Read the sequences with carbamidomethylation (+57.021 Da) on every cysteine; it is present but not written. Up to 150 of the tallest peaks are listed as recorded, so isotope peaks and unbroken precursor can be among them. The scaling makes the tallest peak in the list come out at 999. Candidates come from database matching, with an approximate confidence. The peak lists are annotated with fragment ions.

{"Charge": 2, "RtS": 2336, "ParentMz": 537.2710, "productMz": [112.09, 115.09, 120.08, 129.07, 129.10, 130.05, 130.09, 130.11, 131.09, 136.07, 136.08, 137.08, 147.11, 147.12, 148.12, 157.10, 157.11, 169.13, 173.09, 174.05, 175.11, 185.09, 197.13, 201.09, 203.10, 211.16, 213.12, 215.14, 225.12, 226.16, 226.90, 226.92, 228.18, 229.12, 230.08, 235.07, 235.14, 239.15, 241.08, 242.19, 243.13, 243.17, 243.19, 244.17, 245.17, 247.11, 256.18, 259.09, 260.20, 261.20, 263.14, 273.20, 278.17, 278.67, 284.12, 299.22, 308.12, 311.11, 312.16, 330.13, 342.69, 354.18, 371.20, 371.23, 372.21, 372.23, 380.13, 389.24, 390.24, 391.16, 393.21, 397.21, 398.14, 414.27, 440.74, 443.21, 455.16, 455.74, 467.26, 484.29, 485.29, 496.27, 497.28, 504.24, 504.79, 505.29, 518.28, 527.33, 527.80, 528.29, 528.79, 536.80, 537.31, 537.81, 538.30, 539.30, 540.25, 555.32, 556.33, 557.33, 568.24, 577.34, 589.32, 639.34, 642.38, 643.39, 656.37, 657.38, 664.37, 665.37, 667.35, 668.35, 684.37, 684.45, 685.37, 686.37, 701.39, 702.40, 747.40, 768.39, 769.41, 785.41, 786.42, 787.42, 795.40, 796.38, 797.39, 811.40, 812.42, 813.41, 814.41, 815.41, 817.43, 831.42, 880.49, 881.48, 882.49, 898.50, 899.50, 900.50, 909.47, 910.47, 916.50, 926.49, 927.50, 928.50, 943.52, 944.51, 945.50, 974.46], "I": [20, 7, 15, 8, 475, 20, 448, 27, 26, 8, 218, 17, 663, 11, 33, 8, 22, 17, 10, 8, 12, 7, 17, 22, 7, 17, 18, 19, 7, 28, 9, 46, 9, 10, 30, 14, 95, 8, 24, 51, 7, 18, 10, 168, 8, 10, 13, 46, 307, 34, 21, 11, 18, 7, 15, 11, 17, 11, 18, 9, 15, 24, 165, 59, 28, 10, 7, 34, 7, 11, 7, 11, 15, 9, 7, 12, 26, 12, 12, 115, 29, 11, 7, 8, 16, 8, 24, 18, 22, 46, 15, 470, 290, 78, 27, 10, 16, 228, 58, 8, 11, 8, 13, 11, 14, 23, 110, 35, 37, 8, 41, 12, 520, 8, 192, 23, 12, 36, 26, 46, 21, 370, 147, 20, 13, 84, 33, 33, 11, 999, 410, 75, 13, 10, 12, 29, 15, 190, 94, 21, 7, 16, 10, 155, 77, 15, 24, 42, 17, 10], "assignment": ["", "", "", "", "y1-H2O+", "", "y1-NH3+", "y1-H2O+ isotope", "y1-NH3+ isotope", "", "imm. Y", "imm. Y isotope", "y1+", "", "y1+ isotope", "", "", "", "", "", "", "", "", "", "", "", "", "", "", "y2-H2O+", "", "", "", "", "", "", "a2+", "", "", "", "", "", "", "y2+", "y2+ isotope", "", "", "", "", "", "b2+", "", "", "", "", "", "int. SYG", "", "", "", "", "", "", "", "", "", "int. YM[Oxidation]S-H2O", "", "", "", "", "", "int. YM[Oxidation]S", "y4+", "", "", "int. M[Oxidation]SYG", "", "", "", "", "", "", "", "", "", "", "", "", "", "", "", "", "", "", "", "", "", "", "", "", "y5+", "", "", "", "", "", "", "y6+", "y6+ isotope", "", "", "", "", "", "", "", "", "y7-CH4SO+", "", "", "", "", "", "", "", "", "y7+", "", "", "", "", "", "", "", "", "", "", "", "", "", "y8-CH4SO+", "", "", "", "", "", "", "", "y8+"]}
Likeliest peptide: VYM[Oxidation]SYGIPK
Posterior probability: 98%
Modifications: oxidation on M3; Error: +1.1 ppm; Intensity explained: 26%; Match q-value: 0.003; Precursor neutral mass: 1072.527 Da

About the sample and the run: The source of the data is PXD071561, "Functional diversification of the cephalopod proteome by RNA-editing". The origin of the sample is Doryteuthis pealeii. The study examines how extensive ADAR-mediated RNA editing in the squid Doryteuthis pealeii diversifies its proteome. Recoded peptides were measured by quantitative proteomics, together with acetylation, ADP-ribosylation and ubiquitin enrichments and matching abundance runs, to assess effects on protein stability, localization, modifications and activity. Multi-protease digestion; acetyl-lysine, ADP-ribosylation remnant (snake venom phosphodiesterase) and ubiquitin remnant enrichments with matching abundance runs; LC-MS/MS on an Orbitrap Exploris 480. Digestion protease: trypsin. Mass spectrometer: Orbitrap Exploris 480. Fragmentation method: HCD.